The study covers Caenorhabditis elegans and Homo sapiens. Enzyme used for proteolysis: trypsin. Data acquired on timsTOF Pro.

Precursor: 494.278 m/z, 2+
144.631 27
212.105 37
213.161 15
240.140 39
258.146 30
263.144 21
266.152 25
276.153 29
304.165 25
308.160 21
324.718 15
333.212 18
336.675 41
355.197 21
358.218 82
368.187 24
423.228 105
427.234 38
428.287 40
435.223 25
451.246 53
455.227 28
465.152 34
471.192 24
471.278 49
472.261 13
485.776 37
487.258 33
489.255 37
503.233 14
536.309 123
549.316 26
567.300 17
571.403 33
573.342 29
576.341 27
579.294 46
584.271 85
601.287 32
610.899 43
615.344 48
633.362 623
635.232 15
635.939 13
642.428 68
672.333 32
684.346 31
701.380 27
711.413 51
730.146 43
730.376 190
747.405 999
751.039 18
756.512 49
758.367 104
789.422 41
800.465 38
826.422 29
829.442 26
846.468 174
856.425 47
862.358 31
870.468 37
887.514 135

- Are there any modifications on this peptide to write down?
  Yes, this peptide has acetylation on the N-terminus.

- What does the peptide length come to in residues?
  Peptide length = 8 residues.

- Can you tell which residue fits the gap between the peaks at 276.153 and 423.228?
  The gap is 147.075, which matches phenylalanine (F), residue mass 147.068.

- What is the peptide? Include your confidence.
  (ac)-VVNPLFEK 0.90

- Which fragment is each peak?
  276.153 [y(2)], 423.228 [y(3)], 536.309 [y(4)], 633.362 [y(5)], 747.405 [y(6)], 846.468 [y(7)], 355.197 [b(3)], 258.146 [y(2)-H2O], 615.344 [y(5)-H2O], 730.376 [y(6)-NH3], 829.442 [y(7)-NH3], 435.223 [b(4)-NH3], 213.161 [a(2)], 212.105 [internal NP], 487.258 [internal PLFE]

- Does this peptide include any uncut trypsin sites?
  There are none.

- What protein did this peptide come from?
  Large ribosomal subunit protein eL8 (RPL7A, P62424, Homo sapiens), residues 27 to 34.